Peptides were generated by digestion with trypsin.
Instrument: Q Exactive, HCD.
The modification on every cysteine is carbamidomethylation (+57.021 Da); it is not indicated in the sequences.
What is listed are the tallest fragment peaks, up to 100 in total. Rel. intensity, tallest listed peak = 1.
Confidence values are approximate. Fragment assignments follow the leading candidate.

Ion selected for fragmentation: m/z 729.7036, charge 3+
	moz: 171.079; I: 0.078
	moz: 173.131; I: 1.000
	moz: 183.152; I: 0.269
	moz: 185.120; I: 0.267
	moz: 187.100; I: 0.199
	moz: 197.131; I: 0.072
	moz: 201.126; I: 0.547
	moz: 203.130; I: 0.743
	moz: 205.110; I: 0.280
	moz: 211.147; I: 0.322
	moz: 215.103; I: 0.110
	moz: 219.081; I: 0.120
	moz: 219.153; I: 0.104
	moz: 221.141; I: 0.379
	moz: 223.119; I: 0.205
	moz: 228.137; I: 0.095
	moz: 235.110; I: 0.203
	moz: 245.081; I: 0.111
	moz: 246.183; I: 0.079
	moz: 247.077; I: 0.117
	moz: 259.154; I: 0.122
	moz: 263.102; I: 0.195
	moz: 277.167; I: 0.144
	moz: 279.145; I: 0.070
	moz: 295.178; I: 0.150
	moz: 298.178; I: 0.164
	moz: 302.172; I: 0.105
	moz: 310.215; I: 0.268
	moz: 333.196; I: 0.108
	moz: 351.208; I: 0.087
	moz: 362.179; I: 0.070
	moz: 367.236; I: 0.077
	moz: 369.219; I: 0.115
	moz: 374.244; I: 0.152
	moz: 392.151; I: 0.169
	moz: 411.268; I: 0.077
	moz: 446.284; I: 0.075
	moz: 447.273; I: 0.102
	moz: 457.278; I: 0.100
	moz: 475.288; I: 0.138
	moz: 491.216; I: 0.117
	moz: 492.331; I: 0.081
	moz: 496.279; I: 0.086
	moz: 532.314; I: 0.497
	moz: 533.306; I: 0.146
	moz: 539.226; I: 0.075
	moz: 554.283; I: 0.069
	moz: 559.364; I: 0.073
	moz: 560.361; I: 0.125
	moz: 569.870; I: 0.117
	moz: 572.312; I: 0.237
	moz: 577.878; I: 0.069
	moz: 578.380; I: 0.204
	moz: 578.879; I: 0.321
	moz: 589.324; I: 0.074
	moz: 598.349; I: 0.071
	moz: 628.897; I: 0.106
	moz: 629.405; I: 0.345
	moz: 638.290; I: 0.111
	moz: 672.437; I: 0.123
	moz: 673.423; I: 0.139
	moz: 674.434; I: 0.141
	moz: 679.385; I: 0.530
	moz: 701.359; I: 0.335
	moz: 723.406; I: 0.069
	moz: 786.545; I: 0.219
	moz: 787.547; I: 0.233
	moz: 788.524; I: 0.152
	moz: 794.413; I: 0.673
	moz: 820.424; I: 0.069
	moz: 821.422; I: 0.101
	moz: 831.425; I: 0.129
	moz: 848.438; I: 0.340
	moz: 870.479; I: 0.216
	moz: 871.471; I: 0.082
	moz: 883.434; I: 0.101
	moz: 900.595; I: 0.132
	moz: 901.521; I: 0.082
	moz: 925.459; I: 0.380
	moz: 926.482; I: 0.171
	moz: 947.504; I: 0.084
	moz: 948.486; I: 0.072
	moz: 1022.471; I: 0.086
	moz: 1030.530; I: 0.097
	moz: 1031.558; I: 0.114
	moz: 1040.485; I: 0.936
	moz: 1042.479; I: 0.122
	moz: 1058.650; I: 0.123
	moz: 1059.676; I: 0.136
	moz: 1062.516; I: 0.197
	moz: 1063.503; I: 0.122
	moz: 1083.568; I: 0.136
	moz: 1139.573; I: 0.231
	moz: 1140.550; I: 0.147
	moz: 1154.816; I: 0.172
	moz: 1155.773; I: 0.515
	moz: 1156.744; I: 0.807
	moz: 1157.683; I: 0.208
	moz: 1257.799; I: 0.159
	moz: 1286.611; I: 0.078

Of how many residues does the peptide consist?
Residue count: 20.

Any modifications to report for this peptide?
Modifications to report: none.

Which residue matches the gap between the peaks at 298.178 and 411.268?
The spacing of 113.090 matches leucine or isoleucine (L/I), whose residue mass is 113.084.

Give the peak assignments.
173.131 a2; 201.126 b2; 228.137 GAV internal; 246.183 y2; 298.178 b3; 310.215 PIV internal; 374.244 y4; 392.151 FDE internal; 411.268 b4; 457.278 y5-H2O; 475.288 y5; 491.216 VFDE internal; 492.331 b5-H2O; 532.314 y6; 572.312 PIVFD internal; 679.385 y7; 701.359 PIVFDE internal; 794.413 y8; 925.459 y9; 1022.471 y10-H2O; 1030.530 b9-H2O; 1040.485 y10; 1286.611 y12

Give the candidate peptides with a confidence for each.
SLPIVFDEFVDMDFGTGAVK (secure, 99%)

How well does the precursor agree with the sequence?
The m/z should be 729.6941 in theory, so the error is +13.0 ppm.